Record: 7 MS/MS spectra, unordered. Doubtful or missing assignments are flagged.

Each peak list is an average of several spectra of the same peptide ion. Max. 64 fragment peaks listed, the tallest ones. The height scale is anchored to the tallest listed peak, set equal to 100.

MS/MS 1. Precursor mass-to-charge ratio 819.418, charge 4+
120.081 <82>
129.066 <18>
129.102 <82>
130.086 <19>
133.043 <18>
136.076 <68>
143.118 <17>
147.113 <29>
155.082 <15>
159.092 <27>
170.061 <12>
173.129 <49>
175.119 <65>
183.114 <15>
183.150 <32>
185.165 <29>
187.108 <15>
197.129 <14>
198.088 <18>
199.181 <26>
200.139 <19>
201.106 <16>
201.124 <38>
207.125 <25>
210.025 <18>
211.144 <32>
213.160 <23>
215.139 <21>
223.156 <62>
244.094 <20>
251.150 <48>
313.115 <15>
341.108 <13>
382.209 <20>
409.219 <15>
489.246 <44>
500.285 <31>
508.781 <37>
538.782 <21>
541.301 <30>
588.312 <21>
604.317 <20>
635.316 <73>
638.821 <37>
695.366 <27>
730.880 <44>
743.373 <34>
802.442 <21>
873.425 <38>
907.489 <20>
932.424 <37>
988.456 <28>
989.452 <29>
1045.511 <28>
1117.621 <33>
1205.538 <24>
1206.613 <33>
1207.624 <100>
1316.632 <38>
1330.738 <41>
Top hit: HIEYSLPHVAELALGGTAVGTGLN[+0.9840]THPEYAR
Confidence: 90%
Other contenders: none
Peak annotations:
120.081 <82> (?)
129.066 <18> (?)
129.102 <82> (?)
130.086 <19> (?)
133.043 <18> (?)
136.076 <68> (Imm-Y)
143.118 <17> (?)
147.113 <29> (?)
155.082 <15> (?)
159.092 <27> (?)
170.061 <12> (?)
173.129 <49> (?)
175.119 <65> (y1)
183.114 <15> (?)
183.150 <32> (?)
185.165 <29> (?)
187.108 <15> (?)
197.129 <14> (?)
198.088 <18> (?)
199.181 <26> (?)
200.139 <19> (?)
201.106 <16> (?)
201.124 <38> (?)
207.125 <25> (?)
210.025 <18> (?)
211.144 <32> (?)
213.160 <23> (?)
215.139 <21> (?)
223.156 <62> (a2)
244.094 <20> (?)
251.150 <48> (b2)
313.115 <15> (?)
341.108 <13> (?)
382.209 <20> (?)
409.219 <15> (y3)
489.246 <44> (b8++)
500.285 <31> (?)
508.781 <37> (?)
538.782 <21> (b9++)
541.301 <30> (?)
588.312 <21> (?)
604.317 <20> (?)
635.316 <73> (y5)
638.821 <37> (b11++)
695.366 <27> (b12++)
730.880 <44> (b13++)
743.373 <34> (b6)
802.442 <21> (?)
873.425 <38> (y7)
907.489 <20> (?)
932.424 <37> (?)
988.456 <28> (y8)
989.452 <29> (y8 isotope)
1045.511 <28> (?)
1117.621 <33> (?)
1205.538 <24> (?)
1206.613 <33> (?)
1207.624 <100> (?)
1316.632 <38> (y12)
1330.738 <41> (?)

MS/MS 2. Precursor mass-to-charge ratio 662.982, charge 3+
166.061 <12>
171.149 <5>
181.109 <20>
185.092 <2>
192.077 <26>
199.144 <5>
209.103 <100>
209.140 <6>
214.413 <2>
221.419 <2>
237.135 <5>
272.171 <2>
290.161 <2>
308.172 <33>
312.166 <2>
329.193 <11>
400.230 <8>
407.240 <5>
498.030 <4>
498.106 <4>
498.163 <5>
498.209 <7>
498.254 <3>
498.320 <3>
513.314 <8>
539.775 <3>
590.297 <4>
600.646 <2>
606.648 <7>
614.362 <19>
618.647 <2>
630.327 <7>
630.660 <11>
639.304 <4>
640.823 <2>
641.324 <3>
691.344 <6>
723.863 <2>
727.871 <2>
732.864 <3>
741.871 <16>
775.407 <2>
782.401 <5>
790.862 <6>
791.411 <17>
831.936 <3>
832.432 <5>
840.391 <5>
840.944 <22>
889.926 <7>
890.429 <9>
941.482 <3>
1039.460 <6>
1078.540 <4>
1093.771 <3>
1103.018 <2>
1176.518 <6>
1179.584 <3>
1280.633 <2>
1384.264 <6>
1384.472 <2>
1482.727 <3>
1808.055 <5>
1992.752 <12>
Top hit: HAH[+79.9663]VVTTTTH[+79.9663]KTLAGPR
Confidence: 55%
Other contenders: HAVH[+79.9663]VTTTTH[+79.9663]KTLAGPR [35%]
Peak annotations, taking the likeliest candidate:
166.061 <12> (?)
171.149 <5> (?)
181.109 <20> (a2)
185.092 <2> (?)
192.077 <26> (?)
199.144 <5> (?)
209.103 <100> (b2)
209.140 <6> (?)
214.413 <2> (?)
221.419 <2> (?)
237.135 <5> (?)
272.171 <2> (y2)
290.161 <2> (?)
308.172 <33> (?)
312.166 <2> (y3-NH3)
329.193 <11> (y3)
400.230 <8> (y4)
407.240 <5> (?)
498.030 <4> (?)
498.106 <4> (?)
498.163 <5> (?)
498.209 <7> (?)
498.254 <3> (?)
498.320 <3> (?)
513.314 <8> (y5)
539.775 <3> (?)
590.297 <4> (?)
600.646 <2> (?)
606.648 <7> (?)
614.362 <19> (y6)
618.647 <2> (?)
630.327 <7> (p-H3PO4+++)
630.660 <11> (p-H3PO4+++ isotope)
639.304 <4> (?)
640.823 <2> (?)
641.324 <3> (?)
691.344 <6> (?)
723.863 <2> (?)
727.871 <2> (?)
732.864 <3> (?)
741.871 <16> (?)
775.407 <2> (?)
782.401 <5> (?)
790.862 <6> (?)
791.411 <17> (?)
831.936 <3> (?)
832.432 <5> (?)
840.391 <5> (?)
840.944 <22> (?)
889.926 <7> (y15++)
890.429 <9> (y15++ isotope)
941.482 <3> (?)
1039.460 <6> (?)
1078.540 <4> (?)
1093.771 <3> (?)
1103.018 <2> (?)
1176.518 <6> (?)
1179.584 <3> (?)
1280.633 <2> (?)
1384.264 <6> (?)
1384.472 <2> (?)
1482.727 <3> (?)
1808.055 <5> (?)
1992.752 <12> (?)

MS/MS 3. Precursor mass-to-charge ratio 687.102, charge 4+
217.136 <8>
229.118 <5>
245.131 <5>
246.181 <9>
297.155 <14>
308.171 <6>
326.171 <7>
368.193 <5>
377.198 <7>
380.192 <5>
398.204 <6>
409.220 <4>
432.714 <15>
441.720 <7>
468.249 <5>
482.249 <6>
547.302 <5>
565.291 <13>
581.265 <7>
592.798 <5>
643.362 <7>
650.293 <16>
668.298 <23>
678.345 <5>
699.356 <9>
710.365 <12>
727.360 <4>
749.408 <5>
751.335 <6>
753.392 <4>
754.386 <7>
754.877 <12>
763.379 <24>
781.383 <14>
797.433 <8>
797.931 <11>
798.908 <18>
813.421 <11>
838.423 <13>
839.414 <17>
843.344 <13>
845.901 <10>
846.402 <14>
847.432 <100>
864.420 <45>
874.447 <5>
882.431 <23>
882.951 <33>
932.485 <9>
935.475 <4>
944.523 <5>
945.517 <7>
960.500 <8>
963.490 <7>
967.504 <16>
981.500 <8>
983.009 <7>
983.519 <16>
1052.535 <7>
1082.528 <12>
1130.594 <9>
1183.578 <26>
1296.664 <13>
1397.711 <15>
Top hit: GIHTGDSITVAPAQTLTDKEYQIMR
Confidence: 99%
Other contenders: none
Peak annotations:
217.136 <8> (internal IM-CO)
229.118 <5> (?)
245.131 <5> (internal IM)
246.181 <9> (?)
297.155 <14> (internal PAQ)
308.171 <6> (b3)
326.171 <7> (?)
368.193 <5> (internal APAQ)
377.198 <7> (?)
380.192 <5> (?)
398.204 <6> (internal PAQT)
409.220 <4> (b4)
432.714 <15> (b9-H2O++)
441.720 <7> (b9++)
468.249 <5> (?)
482.249 <6> (b10-H2O++)
547.302 <5> (y4)
565.291 <13> (y14+++)
581.265 <7> (b6)
592.798 <5> (?)
643.362 <7> (?)
650.293 <16> (b7-H2O)
668.298 <23> (b7)
678.345 <5> (?)
699.356 <9> (y11++)
710.365 <12> (y5)
727.360 <4> (?)
749.408 <5> (?)
751.335 <6> (?)
753.392 <4> (a8)
754.386 <7> (y12-H2O++)
754.877 <12> (y12-NH3++)
763.379 <24> (?)
781.383 <14> (b8)
797.433 <8> (?)
797.931 <11> (?)
798.908 <18> (y13++)
813.421 <11> (?)
838.423 <13> (y14-H2O++)
839.414 <17> (y6)
843.344 <13> (?)
845.901 <10> (?)
846.402 <14> (?)
847.432 <100> (y14++)
864.420 <45> (b9-H2O)
874.447 <5> (?)
882.431 <23> (b9)
882.951 <33> (y15++)
932.485 <9> (y16++)
935.475 <4> (?)
944.523 <5> (?)
945.517 <7> (?)
960.500 <8> (?)
963.490 <7> (b10-H2O)
967.504 <16> (y7)
981.500 <8> (b10)
983.009 <7> (y17++)
983.519 <16> (y17++ isotope)
1052.535 <7> (b11)
1082.528 <12> (y8)
1130.594 <9> (?)
1183.578 <26> (y9)
1296.664 <13> (y10)
1397.711 <15> (y11)

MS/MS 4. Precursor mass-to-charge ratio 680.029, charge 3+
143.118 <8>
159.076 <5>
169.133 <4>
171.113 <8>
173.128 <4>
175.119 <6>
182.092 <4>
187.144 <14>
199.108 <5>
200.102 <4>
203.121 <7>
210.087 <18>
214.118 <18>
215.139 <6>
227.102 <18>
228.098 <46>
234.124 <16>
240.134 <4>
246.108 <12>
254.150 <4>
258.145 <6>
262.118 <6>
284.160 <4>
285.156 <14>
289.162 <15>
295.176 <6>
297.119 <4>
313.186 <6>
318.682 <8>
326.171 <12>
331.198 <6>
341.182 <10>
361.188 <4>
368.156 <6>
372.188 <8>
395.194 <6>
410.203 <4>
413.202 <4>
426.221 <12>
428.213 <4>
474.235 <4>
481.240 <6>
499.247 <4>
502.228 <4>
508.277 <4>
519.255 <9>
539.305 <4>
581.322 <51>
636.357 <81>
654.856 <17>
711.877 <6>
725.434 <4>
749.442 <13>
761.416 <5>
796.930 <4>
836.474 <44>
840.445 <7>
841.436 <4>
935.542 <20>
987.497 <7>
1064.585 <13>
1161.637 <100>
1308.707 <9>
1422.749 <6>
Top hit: GSTLSAVNFPEVSLPLHGGR
Confidence: 99%
Other contenders: none
Peak annotations:
143.118 <8> (internal AV-CO)
159.076 <5> (internal SA)
169.133 <4> (?)
171.113 <8> (internal AV)
173.128 <4> (?)
175.119 <6> (y1)
182.092 <4> (?)
187.144 <14> (internal TL-CO)
199.108 <5> (internal PE-CO)
200.102 <4> (?)
203.121 <7> (?)
210.087 <18> (?)
214.118 <18> (internal VN)
215.139 <6> (internal TL)
227.102 <18> (internal PE)
228.098 <46> (b3-H2O)
234.124 <16> (internal NF-CO)
240.134 <4> (internal SAV-H2O)
246.108 <12> (b3)
254.150 <4> (?)
258.145 <6> (internal SAV)
262.118 <6> (internal NF)
284.160 <4> (?)
285.156 <14> (internal AVN)
289.162 <15> (y3)
295.176 <6> (?)
297.119 <4> (?)
313.186 <6> (?)
318.682 <8> (y6++)
326.171 <12> (internal PEV)
331.198 <6> (?)
341.182 <10> (b4-H2O)
361.188 <4> (internal VNF)
368.156 <6> (?)
372.188 <8> (internal SAVN)
395.194 <6> (?)
410.203 <4> (?)
413.202 <4> (internal PEVS)
426.221 <12> (y4)
428.213 <4> (b5-H2O)
474.235 <4> (?)
481.240 <6> (?)
499.247 <4> (b6-H2O)
502.228 <4> (?)
508.277 <4> (?)
519.255 <9> (?)
539.305 <4> (y5)
581.322 <51> (y11++)
636.357 <81> (y6)
654.856 <17> (y12++)
711.877 <6> (y13++)
725.434 <4> (?)
749.442 <13> (y7)
761.416 <5> (y14++)
796.930 <4> (y15++)
836.474 <44> (y8)
840.445 <7> (y16++)
841.436 <4> (?)
935.542 <20> (y9)
987.497 <7> (?)
1064.585 <13> (y10)
1161.637 <100> (y11)
1308.707 <9> (y12)
1422.749 <6> (y13)

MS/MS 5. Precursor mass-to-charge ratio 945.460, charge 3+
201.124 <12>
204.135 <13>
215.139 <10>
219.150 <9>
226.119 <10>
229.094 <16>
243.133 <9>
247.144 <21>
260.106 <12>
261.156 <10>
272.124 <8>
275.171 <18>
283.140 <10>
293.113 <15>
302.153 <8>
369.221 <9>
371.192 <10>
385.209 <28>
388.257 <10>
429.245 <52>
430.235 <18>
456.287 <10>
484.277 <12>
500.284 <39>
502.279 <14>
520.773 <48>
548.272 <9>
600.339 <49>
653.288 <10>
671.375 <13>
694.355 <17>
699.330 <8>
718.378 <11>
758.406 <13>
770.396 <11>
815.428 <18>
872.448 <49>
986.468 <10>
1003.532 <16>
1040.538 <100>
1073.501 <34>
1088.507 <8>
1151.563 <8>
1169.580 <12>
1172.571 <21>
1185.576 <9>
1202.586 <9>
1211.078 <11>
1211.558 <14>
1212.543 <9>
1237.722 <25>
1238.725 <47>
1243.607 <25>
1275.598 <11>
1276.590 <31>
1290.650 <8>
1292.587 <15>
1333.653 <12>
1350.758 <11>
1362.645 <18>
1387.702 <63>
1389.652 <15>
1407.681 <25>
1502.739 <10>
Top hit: GMLPSASLNEQGFGLYEPAGGSAPDIAGK
Confidence: 99%
Other contenders: none
Peak annotations:
201.124 <12> (?)
204.135 <13> (y2)
215.139 <10> (?)
219.150 <9> (?)
226.119 <10> (internal PAG)
229.094 <16> (?)
243.133 <9> (?)
247.144 <21> (?)
260.106 <12> (?)
261.156 <10> (?)
272.124 <8> (?)
275.171 <18> (y3)
283.140 <10> (internal PAGG)
293.113 <15> (?)
302.153 <8> (b3)
369.221 <9> (?)
371.192 <10> (y8-NH3++)
385.209 <28> (?)
388.257 <10> (y4)
429.245 <52> (?)
430.235 <18> (?)
456.287 <10> (?)
484.277 <12> (?)
500.284 <39> (?)
502.279 <14> (?)
520.773 <48> (y12++)
548.272 <9> (?)
600.339 <49> (y6)
653.288 <10> (?)
671.375 <13> (y7)
694.355 <17> (?)
699.330 <8> (?)
718.378 <11> (?)
758.406 <13> (y8)
770.396 <11> (?)
815.428 <18> (y9)
872.448 <49> (y10)
986.468 <10> (?)
1003.532 <16> (?)
1040.538 <100> (y12)
1073.501 <34> (?)
1088.507 <8> (?)
1151.563 <8> (y13-H2O)
1169.580 <12> (y13)
1172.571 <21> (?)
1185.576 <9> (?)
1202.586 <9> (?)
1211.078 <11> (?)
1211.558 <14> (?)
1212.543 <9> (?)
1237.722 <25> (?)
1238.725 <47> (?)
1243.607 <25> (?)
1275.598 <11> (?)
1276.590 <31> (?)
1290.650 <8> (?)
1292.587 <15> (?)
1333.653 <12> (?)
1350.758 <11> (?)
1362.645 <18> (?)
1387.702 <63> (?)
1389.652 <15> (b14)
1407.681 <25> (?)
1502.739 <10> (b15)

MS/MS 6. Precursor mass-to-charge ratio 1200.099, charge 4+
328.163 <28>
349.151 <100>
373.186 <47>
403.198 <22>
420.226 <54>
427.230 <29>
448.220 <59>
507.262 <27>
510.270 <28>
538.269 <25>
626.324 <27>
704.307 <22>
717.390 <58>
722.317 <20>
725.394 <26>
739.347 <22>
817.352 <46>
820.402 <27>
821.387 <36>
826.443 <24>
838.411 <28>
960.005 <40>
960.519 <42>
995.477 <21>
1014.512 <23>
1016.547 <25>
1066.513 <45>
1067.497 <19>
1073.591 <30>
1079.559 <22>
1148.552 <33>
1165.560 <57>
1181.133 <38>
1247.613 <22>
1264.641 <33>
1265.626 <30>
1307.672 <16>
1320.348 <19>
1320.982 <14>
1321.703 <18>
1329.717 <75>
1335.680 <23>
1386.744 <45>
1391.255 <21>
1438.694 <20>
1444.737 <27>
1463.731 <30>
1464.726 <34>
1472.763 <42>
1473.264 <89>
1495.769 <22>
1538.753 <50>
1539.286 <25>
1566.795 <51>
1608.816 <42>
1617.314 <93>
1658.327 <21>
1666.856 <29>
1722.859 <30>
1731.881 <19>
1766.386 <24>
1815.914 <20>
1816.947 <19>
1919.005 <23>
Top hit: GVSFFNSVGGN[+0.9840]VVAQVTGMGDN[+0.9840]PSLSELIGPVKVMLQAYDEGRLDK
Confidence: 85%
Other contenders: none
Peak annotations:
328.163 <28> (?)
349.151 <100> (internal FNS)
373.186 <47> (b4-H2O)
403.198 <22> (?)
420.226 <54> (?)
427.230 <29> (?)
448.220 <59> (internal FNSV)
507.262 <27> (?)
510.270 <28> (a5)
538.269 <25> (b5)
626.324 <27> (?)
704.307 <22> (?)
717.390 <58> (y6)
722.317 <20> (b7-NH3)
725.394 <26> (?)
739.347 <22> (b7)
817.352 <46> (?)
820.402 <27> (b8-H2O)
821.387 <36> (b8-NH3)
826.443 <24> (?)
838.411 <28> (b8)
960.005 <40> (y17++)
960.519 <42> (y17++ isotope)
995.477 <21> (y8)
1014.512 <23> (?)
1016.547 <25> (y18++)
1066.513 <45> (y9)
1067.497 <19> (b11)
1073.591 <30> (?)
1079.559 <22> (?)
1148.552 <33> (b12-H2O)
1165.560 <57> (?)
1181.133 <38> (y21++)
1247.613 <22> (b13-H2O)
1264.641 <33> (?)
1265.626 <30> (b13)
1307.672 <16> (y11)
1320.348 <19> (?)
1320.982 <14> (?)
1321.703 <18> (?)
1329.717 <75> (y24++)
1335.680 <23> (?)
1386.744 <45> (?)
1391.255 <21> (?)
1438.694 <20> (y12)
1444.737 <27> (y26++)
1463.731 <30> (?)
1464.726 <34> (b15)
1472.763 <42> (?)
1473.264 <89> (y27++)
1495.769 <22> (?)
1538.753 <50> (y28++)
1539.286 <25> (?)
1566.795 <51> (?)
1608.816 <42> (y30-H2O++)
1617.314 <93> (?)
1658.327 <21> (y31-H2O++)
1666.856 <29> (?)
1722.859 <30> (y32-NH3++)
1731.881 <19> (?)
1766.386 <24> (?)
1815.914 <20> (?)
1816.947 <19> (?)
1919.005 <23> (y17)

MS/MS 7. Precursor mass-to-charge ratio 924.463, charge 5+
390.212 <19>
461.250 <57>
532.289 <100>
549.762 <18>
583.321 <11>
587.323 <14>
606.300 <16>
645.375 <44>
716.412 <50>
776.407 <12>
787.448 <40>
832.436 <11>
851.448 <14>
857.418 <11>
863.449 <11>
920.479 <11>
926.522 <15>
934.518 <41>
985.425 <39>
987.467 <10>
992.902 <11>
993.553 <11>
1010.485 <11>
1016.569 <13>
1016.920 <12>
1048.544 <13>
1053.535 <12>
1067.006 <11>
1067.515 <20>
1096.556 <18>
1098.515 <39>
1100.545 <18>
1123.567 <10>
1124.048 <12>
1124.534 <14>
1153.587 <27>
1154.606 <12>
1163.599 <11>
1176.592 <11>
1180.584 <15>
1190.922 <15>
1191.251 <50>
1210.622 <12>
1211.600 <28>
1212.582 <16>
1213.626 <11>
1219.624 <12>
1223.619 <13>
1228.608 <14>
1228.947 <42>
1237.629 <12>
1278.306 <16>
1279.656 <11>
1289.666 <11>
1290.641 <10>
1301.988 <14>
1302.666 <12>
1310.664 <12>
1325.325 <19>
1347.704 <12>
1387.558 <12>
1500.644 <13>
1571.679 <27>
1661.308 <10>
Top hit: HINTTSDSEILLNIFASELDN[+0.9840]FRHYPLEADNIFAAIAATNR
Confidence: 65%
Other contenders: HINTTSDSEILLN[+0.9840]IFASELDNFRHYPLEADNIFAAIAATNR [20%]
Peak annotations, taking the likeliest candidate:
390.212 <19> (y3)
461.250 <57> (y4)
532.289 <100> (y5)
549.762 <18> (b10++)
583.321 <11> (?)
587.323 <14> (?)
606.300 <16> (b11++)
645.375 <44> (y6)
716.412 <50> (y7)
776.407 <12> (b14++)
787.448 <40> (y8)
832.436 <11> (?)
851.448 <14> (?)
857.418 <11> (?)
863.449 <11> (?)
920.479 <11> (?)
926.522 <15> (?)
934.518 <41> (y9)
985.425 <39> (b9)
987.467 <10> (?)
992.902 <11> (?)
993.553 <11> (?)
1010.485 <11> (?)
1016.569 <13> (?)
1016.920 <12> (?)
1048.544 <13> (?)
1053.535 <12> (?)
1067.006 <11> (?)
1067.515 <20> (?)
1096.556 <18> (?)
1098.515 <39> (b10)
1100.545 <18> (?)
1123.567 <10> (?)
1124.048 <12> (?)
1124.534 <14> (?)
1153.587 <27> (?)
1154.606 <12> (?)
1163.599 <11> (?)
1176.592 <11> (?)
1180.584 <15> (?)
1190.922 <15> (?)
1191.251 <50> (b31+++)
1210.622 <12> (?)
1211.600 <28> (b11)
1212.582 <16> (?)
1213.626 <11> (?)
1219.624 <12> (?)
1223.619 <13> (?)
1228.608 <14> (?)
1228.947 <42> (b32+++)
1237.629 <12> (?)
1278.306 <16> (?)
1279.656 <11> (?)
1289.666 <11> (?)
1290.641 <10> (?)
1301.988 <14> (?)
1302.666 <12> (?)
1310.664 <12> (?)
1325.325 <19> (b35+++)
1347.704 <12> (y13)
1387.558 <12> (?)
1500.644 <13> (?)
1571.679 <27> (?)
1661.308 <10> (?)

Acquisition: Sample: Escherichia coli. How were the ions fragmented? By HCD.